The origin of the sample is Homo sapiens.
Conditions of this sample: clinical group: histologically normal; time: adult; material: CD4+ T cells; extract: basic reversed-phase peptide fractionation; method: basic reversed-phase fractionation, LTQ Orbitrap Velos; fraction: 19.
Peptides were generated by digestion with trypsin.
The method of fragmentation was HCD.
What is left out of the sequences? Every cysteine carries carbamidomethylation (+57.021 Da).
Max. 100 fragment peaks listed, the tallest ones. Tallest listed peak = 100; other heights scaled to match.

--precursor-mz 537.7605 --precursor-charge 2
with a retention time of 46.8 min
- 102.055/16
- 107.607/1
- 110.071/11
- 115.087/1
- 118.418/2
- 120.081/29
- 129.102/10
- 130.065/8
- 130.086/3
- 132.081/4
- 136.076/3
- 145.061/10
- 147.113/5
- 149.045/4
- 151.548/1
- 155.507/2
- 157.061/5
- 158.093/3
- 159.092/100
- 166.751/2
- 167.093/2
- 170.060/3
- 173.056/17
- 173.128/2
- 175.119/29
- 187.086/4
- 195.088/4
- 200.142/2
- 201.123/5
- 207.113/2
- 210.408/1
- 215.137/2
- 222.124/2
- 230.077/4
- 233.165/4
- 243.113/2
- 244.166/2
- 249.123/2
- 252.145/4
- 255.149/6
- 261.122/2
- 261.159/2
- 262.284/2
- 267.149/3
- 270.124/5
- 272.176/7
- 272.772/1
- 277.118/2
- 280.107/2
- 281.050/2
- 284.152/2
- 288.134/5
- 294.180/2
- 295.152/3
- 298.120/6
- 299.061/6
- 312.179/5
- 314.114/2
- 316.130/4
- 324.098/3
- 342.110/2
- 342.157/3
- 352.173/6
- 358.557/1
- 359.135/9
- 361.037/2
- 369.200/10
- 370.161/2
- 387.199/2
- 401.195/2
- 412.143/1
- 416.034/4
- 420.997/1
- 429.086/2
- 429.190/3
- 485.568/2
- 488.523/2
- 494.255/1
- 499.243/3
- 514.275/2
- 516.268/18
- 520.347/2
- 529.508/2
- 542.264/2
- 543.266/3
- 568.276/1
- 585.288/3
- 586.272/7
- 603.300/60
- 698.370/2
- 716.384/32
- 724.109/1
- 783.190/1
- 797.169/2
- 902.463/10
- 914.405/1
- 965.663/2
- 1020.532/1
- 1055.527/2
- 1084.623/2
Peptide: [+43.0058]-EWLSFGHR, probability 0.65; or [+43.0058]-EWISFGHR, probability 0.30
Mass alone cannot separate the I and L versions.
Peak assignments (best match): 175.12 y1 | 312.18 y2 | 369.20 y3 | 516.27 y4 | 603.30 y5 | 716.38 y6 | 902.46 y7 | 173.06 b1 | 359.14 b2 | 158.09 y1-NH3 | 295.15 y2-NH3 | 352.17 y3-NH3 | 499.24 y4-NH3 | 585.29 y5-H2O | 586.27 y5-NH3 | 698.37 y6-H2O | 145.06 a1 | 167.09 internal GH-CO | 173.13 internal LS-CO | 195.09 internal GH | 201.12 internal LS | 342.16 internal FGH | 429.19 internal SFGH | 102.06 Imm-E | 110.07 Imm-H | 120.08 Imm-F | 159.09 Imm-W